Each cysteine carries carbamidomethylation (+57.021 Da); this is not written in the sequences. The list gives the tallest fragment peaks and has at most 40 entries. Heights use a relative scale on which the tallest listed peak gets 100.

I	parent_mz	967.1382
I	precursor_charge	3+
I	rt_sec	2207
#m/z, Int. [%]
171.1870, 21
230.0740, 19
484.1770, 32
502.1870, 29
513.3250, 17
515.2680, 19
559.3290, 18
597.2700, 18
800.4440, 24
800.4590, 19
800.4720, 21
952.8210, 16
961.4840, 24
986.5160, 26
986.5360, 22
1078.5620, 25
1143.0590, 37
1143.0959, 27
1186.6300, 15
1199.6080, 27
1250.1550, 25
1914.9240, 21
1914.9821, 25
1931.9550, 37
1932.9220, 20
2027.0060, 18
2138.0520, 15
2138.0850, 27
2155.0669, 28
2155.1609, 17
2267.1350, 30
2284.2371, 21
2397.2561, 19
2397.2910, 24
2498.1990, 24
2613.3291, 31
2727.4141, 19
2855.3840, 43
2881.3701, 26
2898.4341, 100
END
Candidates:
1. (carb)-GANDTLEQLEEARDKEAWGAINGLQK [long shot]
Precursor neutral mass: 2898.393 Da
Ion assignments: b5-H2O = 484.18, b5 = 502.19, KEAW internal = 515.27, y5 = 559.33, b6-H2O = 597.27, y8 = 800.46, prec-NH3(3+) = 961.48, y9 = 986.54, y19(2+) = 1078.56, y20(2+) = 1143.10, y11 = 1186.63, y21(2+) = 1199.61, y22(2+) = 1250.16, y17 = 1914.98, y19-H2O = 2138.09, y20-H2O = 2267.14

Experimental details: The biological source of the sample is Streptomyces globisporus. Conditions of this sample: material: mycelium; setting: rhizosphere isolate of wild medicinal plants; medium: ISP-4 broth; time: 3 days growth; extract: intracellular proteins, tryptic digest. The sample was digested using trypsin. Spectrometer: TripleTOF 5600.